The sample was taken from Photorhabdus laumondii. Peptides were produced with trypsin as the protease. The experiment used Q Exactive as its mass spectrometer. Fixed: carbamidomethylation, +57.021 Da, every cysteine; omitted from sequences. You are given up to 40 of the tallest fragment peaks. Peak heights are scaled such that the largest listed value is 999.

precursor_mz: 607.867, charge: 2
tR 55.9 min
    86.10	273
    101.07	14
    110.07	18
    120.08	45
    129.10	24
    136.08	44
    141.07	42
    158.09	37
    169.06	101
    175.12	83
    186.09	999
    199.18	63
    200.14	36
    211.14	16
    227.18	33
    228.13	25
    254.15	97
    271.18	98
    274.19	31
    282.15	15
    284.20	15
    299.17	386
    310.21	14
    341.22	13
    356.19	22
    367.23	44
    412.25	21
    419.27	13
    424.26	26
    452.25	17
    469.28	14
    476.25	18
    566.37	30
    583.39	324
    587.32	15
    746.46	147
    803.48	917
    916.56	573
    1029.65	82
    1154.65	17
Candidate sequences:
#1 ANILGYPLVVR | 0.99
Mods: none; Theoretical neutral mass: 1213.7183 Da; Cleavages seen: 7 of 10; From protein: Carbamoyl phosphate synthase large chain (carB, A0A6L9JNM4); Stretches of unproven order: A1-N2, P7-V9
What each peak is: b_2 = 186.09 | y_7 = 803.48 | y_8 = 916.56 | b_3 = 299.17 | y_5 = 583.39 | imm L/I = 86.10 | y_6 = 746.46 | b_2-NH3 = 169.06 | a_3 = 271.18 | y_1 = 175.12 | y_9 = 1029.65 | int IL-CO = 199.18 | imm Y = 136.08 | a_2 = 158.09 | int NI-CO = 200.14 | int IL = 227.18 | y_2 = 274.19 | y_5-NH3 = 566.37 | int NI = 228.13 | b_4 = 412.25 | b_5-NH3 = 452.25 | int PL = 211.14 | int ILG = 284.20 | b_3-NH3 = 282.15 | b_5 = 469.28 | int PLV = 310.21 | int NIL = 341.22